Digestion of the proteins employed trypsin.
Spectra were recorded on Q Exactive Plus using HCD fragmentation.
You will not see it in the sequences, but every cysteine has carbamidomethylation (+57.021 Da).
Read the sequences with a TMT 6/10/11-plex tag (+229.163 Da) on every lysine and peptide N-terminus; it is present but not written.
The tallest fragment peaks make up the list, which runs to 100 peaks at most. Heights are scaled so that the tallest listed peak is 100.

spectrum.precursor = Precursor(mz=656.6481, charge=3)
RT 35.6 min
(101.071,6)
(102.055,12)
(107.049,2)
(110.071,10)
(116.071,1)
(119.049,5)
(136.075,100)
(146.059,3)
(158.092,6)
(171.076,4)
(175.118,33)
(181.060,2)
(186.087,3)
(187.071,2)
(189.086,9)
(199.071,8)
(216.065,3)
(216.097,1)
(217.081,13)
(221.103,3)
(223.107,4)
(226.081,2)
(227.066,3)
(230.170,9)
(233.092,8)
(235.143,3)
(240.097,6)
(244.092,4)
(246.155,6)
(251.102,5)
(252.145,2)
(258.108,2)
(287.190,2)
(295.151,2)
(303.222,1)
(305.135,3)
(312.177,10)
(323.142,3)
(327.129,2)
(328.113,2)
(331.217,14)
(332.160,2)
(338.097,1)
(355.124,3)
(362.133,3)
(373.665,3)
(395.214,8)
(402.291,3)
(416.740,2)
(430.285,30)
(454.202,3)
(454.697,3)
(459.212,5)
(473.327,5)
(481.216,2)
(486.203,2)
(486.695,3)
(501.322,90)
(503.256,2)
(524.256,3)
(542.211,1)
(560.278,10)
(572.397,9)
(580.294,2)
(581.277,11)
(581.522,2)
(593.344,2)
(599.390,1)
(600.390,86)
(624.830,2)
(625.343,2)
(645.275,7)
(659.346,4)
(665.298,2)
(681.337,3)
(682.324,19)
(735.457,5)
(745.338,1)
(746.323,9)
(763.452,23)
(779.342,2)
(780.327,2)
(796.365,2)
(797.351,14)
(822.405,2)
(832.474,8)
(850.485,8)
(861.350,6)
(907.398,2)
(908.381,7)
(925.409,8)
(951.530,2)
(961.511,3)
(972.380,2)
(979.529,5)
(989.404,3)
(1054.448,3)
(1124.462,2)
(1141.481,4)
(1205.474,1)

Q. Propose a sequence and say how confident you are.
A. TVAVYSEQDTGQ(deam)M(ox)HR
Probability correct: 98%

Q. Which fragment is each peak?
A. imm. Q = 101.071, imm. E = 102.055, imm. H = 110.071, imm. Y = 136.075, y1-NH3 = 158.092, y1 = 175.118, internal-GQ(deam) = 187.071, internal-SE-CO = 189.086, internal-SE-H2O = 199.071, internal-QD-CO = 216.097, internal-SE = 217.081, internal-YS-CO = 223.107, intact tag = 230.170, internal-YS-H2O = 233.092, internal-EQ-H2O = 240.097, internal-QD = 244.092, internal-YS = 251.102, internal-EQ = 258.108, y2-NH3 = 295.151, a1 = 303.222, y2 = 312.177, y5++ = 323.142, b1 = 331.217, y6++ = 373.665, y3-CH4SO = 395.214, a2 = 402.291, b2 = 430.285, y3 = 459.212, a3 = 473.327, y8-H2O++ = 486.203, y8-NH3++ = 486.695, b3 = 501.322, y4-CH4SO = 524.256, a4 = 572.397, y5-CH4SO = 581.277, b4 = 600.390, y5 = 645.275, y6-CH4SO = 682.324, a5 = 735.457, y6 = 746.323, b5 = 763.452, y7-CH4SO = 797.351, b6-H2O = 832.474, b6 = 850.485, y7 = 861.350, y8-CH4SO = 925.409, a7 = 951.530, b7-H2O = 961.511, y8-NH3 = 972.380, b7 = 979.529, y8 = 989.404, y9-CH4SO = 1054.448, y10-CH4SO = 1141.481, y10 = 1205.474

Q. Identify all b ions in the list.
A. b1, b2, b3, b4, b5, b6 and b7.

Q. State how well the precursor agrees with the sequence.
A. The calculated m/z is 656.6492, so the error is -1.7 ppm.

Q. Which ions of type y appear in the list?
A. y1, y2, y3, y5, y6, y7, y8 and y10.